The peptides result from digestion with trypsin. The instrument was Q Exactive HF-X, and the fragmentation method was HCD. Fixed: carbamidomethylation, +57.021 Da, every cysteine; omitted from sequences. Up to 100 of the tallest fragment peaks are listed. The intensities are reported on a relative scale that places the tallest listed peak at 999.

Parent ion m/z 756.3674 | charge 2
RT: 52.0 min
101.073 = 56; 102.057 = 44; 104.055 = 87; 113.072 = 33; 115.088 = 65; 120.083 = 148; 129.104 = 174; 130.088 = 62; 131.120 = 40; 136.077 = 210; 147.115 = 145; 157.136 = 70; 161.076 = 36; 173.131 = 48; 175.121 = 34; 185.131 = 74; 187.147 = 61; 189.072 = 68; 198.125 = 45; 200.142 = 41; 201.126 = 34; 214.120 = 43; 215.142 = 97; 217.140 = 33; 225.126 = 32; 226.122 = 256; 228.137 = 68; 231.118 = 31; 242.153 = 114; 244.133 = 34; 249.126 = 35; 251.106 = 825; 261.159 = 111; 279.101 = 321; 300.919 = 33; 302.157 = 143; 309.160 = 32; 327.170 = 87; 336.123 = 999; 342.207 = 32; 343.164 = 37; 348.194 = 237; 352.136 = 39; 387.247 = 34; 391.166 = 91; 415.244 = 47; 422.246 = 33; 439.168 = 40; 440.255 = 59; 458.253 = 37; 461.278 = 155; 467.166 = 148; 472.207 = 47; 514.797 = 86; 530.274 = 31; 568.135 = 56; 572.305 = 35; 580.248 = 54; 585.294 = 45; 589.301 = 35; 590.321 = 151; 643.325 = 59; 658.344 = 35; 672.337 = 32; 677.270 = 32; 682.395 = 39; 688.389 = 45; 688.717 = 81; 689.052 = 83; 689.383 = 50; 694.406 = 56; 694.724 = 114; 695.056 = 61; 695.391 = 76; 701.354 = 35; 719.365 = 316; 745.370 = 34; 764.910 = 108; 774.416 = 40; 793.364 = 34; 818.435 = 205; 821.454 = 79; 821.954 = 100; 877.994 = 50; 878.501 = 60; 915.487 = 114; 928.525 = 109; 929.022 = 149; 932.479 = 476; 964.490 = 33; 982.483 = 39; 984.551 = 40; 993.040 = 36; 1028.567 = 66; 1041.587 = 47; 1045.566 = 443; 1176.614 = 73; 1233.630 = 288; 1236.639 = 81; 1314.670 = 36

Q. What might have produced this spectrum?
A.
  DYGMLNVEELSNK, probability 99%

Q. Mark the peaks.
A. 102.057 is imm E, 104.055 is imm M, 129.104 is y1-H2O, 130.088 is y1-NH3, 136.077 is imm Y, 147.115 is y1, 161.076 is internal-GM-CO, 173.131 is internal-LS-CO, 189.072 is internal-GM, 200.142 is internal-LN-CO, 201.126 is internal-LS, 214.120 is internal-NV, 228.137 is internal-LN, 244.133 is y2-NH3, 251.106 is a2, 261.159 is y2, 279.101 is b2, 302.157 is internal-GML, 336.123 is b3, 343.164 is internal-NVE, 348.194 is y3, 352.136 is internal-YGM, 439.168 is a4, 461.278 is y4, 467.166 is b4, 472.207 is internal-NVEE, 572.305 is y5-H2O, 580.248 is b5, 590.321 is y5, 677.270 is b6-NH3, 701.354 is y6-H2O, 719.365 is y6, 793.364 is b7, 818.435 is y7, 932.479 is y8, 1045.566 is y9, 1176.614 is y10, 1233.630 is y11

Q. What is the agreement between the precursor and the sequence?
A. Theory gives m/z 756.3560; the error is then +15.1 ppm.

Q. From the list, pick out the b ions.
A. b2, b3, b4, b5 and b7.

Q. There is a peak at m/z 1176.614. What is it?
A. The peak at m/z 1176.614 is y10: the last 10 residues (MLNVEELSNK), charge 1+.

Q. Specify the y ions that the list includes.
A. y1, y2, y3, y4, y5, y6, y7, y8, y9, y10 and y11.